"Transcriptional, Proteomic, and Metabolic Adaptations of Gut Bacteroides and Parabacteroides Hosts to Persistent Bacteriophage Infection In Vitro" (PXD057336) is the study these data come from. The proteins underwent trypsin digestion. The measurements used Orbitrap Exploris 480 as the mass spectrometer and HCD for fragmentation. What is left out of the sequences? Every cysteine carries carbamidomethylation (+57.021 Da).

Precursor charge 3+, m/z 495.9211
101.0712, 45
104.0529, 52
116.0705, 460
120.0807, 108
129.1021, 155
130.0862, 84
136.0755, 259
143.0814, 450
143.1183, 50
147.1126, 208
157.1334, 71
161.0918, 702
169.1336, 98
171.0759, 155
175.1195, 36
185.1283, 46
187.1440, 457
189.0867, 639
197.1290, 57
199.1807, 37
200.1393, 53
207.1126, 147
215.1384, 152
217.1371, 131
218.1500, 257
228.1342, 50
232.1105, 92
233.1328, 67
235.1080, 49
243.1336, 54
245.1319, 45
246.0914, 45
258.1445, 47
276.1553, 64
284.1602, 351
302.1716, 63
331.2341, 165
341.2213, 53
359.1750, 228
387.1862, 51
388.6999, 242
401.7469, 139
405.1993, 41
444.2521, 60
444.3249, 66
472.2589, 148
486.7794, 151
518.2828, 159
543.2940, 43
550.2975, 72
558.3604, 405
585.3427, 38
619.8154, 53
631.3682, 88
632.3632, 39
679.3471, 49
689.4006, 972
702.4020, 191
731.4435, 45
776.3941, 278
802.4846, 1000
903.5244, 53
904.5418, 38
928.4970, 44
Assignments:
147.1126  y1 +K
276.1553  y2 +E
405.1993  y3 +E
518.2828  y4 +L
631.3682  y5 +I
702.4020  y6 +A
235.1080  b2 +AY
129.1021  y1-H2O
130.0862  y1-NH3
258.1445  y2-H2O
387.1862  y3-H2O
207.1126  a2
136.0755  immonium Y
Proposed sequence: AYYGETVAILEEK
Est. probability: 90%
Mods: none | Molecular formula: C68H104N14O23 | Calculated monoisotopic mass: 1484.7399 Da | Mass error: +1.1 ppm | Explained intensity: 14% | Cleavages seen: 7 of 12 | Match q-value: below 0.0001
Likely also present: STIMNLLAK (2+), giving b2 189.0867, y2 218.1500, b3 302.1716, y3 331.2341, y5 558.3604, y6 689.4006, y7 802.4846